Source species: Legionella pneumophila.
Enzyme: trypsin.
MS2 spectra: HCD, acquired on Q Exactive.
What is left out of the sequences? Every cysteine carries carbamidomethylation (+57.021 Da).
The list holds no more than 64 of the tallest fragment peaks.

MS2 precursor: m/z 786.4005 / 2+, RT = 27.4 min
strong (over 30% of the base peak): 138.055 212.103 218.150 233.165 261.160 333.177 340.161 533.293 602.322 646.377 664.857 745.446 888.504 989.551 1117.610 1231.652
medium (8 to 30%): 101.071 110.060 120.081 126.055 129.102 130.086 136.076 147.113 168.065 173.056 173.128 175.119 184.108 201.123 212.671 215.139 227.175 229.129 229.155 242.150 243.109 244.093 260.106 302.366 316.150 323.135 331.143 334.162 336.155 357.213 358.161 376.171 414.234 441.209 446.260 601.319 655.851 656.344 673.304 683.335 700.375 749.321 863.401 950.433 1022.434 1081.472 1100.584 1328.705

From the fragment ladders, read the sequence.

At charge 2+, a precursor m/z of 786.4005 gives a neutral mass of 1570.786 Da.

In the y series, reading runs from the C-terminus and begins at water plus a proton (19.018):
y1 147.113: +128.095 = K
y2 218.150: +71.037 = A
y3 333.177: +115.027 = D
y4 446.260: +113.083 = L/I
y5 533.293: +87.033 = S
y6 646.377: +113.084 = L/I
y7 745.446: +99.069 = V
y8 888.504: +143.058 = E(+14.02)
y9 989.551: +101.047 = T
y10 1117.610: +128.059 = Q
y11 1231.652: +114.042 = N
y12 1328.705: +97.053 = P
From the last y ion to the intact peptide (MH+): 243.09 = a gap that could be D + Q, or E + N, or G + W

Starting from a proton (1.007), the b series reads from the N-terminus:
b2 173.056: +172.049 = a gap that could be D + G
b3 244.093: +71.037 = A

Together the steps give [gap 172.049]APNQTE[Methyl]VLSLDAK, with each open stretch written as its mass. I and L are not distinguished.

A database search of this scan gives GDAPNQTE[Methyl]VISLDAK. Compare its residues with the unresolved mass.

GD weighs 172.048, for the gap of 172.049.
Its calculated mass is 1570.784 Da, and the precursor gives 1570.786.

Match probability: 90%
Peak assignments: 101.071 [immonium Q] | 129.102 [y_1-H2O] | 130.086 [y_1-NH3] | 147.113 [y_1] | 173.056 [b_2] | 184.108 [internal PN-CO] | 201.123 [y_2-NH3] | 212.103 [internal PN] | 218.150 [y_2] | 243.109 [internal NQ] | 244.093 [b_3] | 316.150 [y_3-NH3] | 323.135 [b_4-H2O] | 333.177 [y_3] | 340.161 [internal PNQ] | 441.209 [internal PNQT] | 446.260 [y_4] | 533.293 [y_5] | 646.377 [y_6] | 655.851 [y_12-H2O++] | 656.344 [y_12-NH3++] | 664.857 [y_12++] | 683.335 [internal PNQTE[Methyl]V] | 700.375 [y_13++] | 745.446 [y_7] | 888.504 [y_8] | 989.551 [y_9] | 1100.584 [y_10-NH3] | 1117.610 [y_10] | 1231.652 [y_11] | 1328.705 [y_12]